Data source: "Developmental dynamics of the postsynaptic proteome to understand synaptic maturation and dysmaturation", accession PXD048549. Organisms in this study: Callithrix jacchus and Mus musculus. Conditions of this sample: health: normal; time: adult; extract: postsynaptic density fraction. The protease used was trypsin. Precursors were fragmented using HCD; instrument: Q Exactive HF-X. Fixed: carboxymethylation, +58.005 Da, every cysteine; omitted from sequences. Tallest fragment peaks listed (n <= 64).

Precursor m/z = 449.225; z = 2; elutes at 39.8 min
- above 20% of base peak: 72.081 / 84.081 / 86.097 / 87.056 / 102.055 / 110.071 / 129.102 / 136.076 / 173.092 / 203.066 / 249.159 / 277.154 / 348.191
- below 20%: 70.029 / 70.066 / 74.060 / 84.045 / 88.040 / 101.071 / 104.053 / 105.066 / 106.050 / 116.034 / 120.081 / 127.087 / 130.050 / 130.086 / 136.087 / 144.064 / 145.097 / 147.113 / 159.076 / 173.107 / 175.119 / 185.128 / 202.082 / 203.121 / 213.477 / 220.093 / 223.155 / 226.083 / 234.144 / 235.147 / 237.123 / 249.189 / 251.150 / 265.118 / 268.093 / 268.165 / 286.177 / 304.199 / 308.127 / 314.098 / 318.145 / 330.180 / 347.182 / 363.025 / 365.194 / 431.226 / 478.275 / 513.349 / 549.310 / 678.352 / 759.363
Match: HLNLAENS
Match confidence: secure
Elemental formula: C37H60N12O14 | Calculated monoisotopic mass: 896.4352 Da | Matched intensity: 32% | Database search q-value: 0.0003 | Measured neutral mass: 896.435 Da | Cleavage: one end was not made by the enzyme | Stretches of unproven order: H1-L2
Interpreted peaks:
84.045 → imm. E-18
86.097 → imm. L/I
87.056 → imm. N
88.040 → y1-18
102.055 → imm. E
106.050 → y1
110.071 → imm. H
202.082 → y2-18
203.066 → y2-17
220.093 → y2
223.155 → a2
251.150 → b2
347.182 → b3-18
365.194 → b3
478.275 → b4
549.310 → b5
678.352 → b6